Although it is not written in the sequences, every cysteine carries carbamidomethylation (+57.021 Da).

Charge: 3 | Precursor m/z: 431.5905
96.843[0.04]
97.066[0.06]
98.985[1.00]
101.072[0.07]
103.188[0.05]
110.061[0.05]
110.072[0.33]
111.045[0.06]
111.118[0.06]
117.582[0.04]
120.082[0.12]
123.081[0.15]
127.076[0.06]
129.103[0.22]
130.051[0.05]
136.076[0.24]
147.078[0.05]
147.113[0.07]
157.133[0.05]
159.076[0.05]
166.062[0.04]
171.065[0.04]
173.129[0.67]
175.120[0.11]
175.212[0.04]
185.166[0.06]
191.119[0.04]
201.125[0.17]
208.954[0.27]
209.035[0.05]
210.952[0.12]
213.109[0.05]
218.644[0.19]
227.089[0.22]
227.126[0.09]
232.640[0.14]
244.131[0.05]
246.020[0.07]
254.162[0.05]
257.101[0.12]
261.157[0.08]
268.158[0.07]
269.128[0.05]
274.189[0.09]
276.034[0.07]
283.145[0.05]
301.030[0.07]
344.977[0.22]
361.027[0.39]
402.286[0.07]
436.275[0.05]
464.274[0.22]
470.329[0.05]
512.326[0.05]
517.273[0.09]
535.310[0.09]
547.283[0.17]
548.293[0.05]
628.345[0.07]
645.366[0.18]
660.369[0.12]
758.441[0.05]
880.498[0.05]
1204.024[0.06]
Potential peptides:
* LRGHALNEVRK (99%)
Monoisotopic mass: 1291.7473 Da
Mass error: +1.8 ppm
Explained intensity: 20%
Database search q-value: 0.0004
From protein: Toluene transporter subunit: ATP-binding component of ABC superfamily (yrbF, A0A0K2G874)
Measured neutral mass: 1291.750 Da
Fragment assignments: 110.072 is Imm-H; 129.103 is y1-H2O; 147.113 is y1; 232.640 is b4(2+); 268.158 is b5(2+); 402.286 is y3; 436.275 is a4; 464.274 is b4; 535.310 is b5; 628.345 is y5-NH3; 645.366 is y5; 758.441 is y6

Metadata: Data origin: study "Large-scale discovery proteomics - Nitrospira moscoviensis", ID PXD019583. Source organism: Nitrospira moscoviensis. Sample details: strain: M-1; genome: NZ_CP011801.1; material: cells; medium: NOB mineral salts medium with nitrite; setting: membrane bioreactor, steady state; extract: membrane protein fraction (DDM solubilised). Digestion: trypsin. MS/MS acquired on Q Exactive.